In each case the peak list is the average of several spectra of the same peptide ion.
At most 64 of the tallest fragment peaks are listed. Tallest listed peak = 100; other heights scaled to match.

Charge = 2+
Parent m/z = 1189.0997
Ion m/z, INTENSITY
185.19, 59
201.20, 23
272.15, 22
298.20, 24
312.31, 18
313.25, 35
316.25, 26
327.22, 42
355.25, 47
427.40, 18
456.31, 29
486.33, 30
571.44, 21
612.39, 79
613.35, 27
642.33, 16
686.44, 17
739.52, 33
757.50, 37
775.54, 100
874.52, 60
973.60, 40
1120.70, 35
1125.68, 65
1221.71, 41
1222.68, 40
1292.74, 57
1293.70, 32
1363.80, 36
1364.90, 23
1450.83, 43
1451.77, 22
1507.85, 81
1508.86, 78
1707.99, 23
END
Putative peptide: AIVAAEDSLGSAATFVVYSYGSAK
Estimated probability: 99%
Mods: none; Calculated mass: 2376.1849 Da; Explained intensity: 72%; Cleavages seen: 14 of 23
Annotated peaks:
* 185.19 = b2
* 201.20 = y2-NH3
* 355.25 = b4
* 612.39 = y6
* 613.35 = y6 M+1
* 642.33 = a7
* 739.52 = b8-H2O
* 757.50 = b8
* 775.54 = y7
* 874.52 = y8
* 973.60 = y9
* 1120.70 = y10
* 1221.71 = y11
* 1292.74 = y12
* 1293.70 = y12 M+1
* 1363.80 = y13
* 1364.90 = y13 M+1
* 1450.83 = y14
* 1451.77 = y14 M+1
* 1507.85 = y15
* 1508.86 = y15 M+1
* 1707.99 = y17

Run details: The sample comes from Zea mays. Fragmentation was done with HCD. Fragment m/z values are accurate only to about 0.5.